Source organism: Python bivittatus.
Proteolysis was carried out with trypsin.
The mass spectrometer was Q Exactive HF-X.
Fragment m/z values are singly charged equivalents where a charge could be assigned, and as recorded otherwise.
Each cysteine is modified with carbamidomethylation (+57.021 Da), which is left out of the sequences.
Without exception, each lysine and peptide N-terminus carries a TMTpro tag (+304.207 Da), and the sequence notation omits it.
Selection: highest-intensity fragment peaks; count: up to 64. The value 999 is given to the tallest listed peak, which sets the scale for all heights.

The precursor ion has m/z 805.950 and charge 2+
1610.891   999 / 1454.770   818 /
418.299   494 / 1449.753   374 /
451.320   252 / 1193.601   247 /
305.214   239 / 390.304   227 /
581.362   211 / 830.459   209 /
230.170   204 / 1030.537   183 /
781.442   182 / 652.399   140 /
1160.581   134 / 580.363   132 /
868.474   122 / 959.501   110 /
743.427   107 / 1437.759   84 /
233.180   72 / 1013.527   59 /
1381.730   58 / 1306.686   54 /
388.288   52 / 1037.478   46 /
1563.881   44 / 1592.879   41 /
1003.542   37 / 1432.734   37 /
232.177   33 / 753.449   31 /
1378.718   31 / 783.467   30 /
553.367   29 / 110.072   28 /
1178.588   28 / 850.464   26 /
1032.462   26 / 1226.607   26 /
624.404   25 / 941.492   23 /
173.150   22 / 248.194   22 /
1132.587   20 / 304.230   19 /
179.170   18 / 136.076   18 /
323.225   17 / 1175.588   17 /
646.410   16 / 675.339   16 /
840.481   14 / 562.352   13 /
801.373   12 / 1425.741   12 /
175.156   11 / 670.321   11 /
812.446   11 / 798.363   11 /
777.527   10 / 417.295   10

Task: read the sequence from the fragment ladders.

Precursor (2+) at m/z 805.950: neutral mass 1609.885 Da.

y series from the C-terminal end, starting value H2O + H+ (19.018):
y1 451.320: +432.302 = K(+304.21)
y2 580.363: +129.043 = E
y3 743.427: +163.064 = Y
y4 830.459: +87.032 = S
y5 959.501: +129.042 = E
y6 1030.537: +71.036 = A
y7 1193.601: +163.064 = Y
Subtract the last y ion from the whole peptide (MH+): 417.29 = L/I with the terminal +304.21

b ions, from the N-terminus, starting at a proton (1.007):
b1 418.299: +417.292 = L/I with the terminal +304.21
b2 581.362: +163.063 = Y
b3 652.399: +71.037 = A
b4 781.442: +129.043 = E
b5 868.474: +87.032 = S
b7 1160.581: +292.107 = a gap, perhaps E + Y
Spacing between the final b ion and MH+ minus water: 432.30 = K(+304.21)

Answer: the peptide is IYAESYEK, with calculated mass 1609.885 Da. Note that the steps do not separate L from I.

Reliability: very strong
Explained peaks: 136.076 = imm. Y | 305.214 = cleaved tag | 390.304 = a1 | 418.299 = b1 | 451.320 = y1 | 553.367 = a2 | 562.352 = y2-H2O | 580.363 = y2 | 581.362 = b2 | 624.404 = a3 | 652.399 = b3 | 743.427 = y3 | 753.449 = a4 | 781.442 = b4 | 812.446 = y4-H2O | 830.459 = y4 | 840.481 = a5 | 850.464 = b5-H2O | 868.474 = b5 | 941.492 = y5-H2O | 959.501 = y5 | 1013.527 = b6-H2O | 1030.537 = y6 | 1132.587 = a7 | 1160.581 = b7 | 1175.588 = y7-H2O | 1193.601 = y7 | 1610.891 = precursor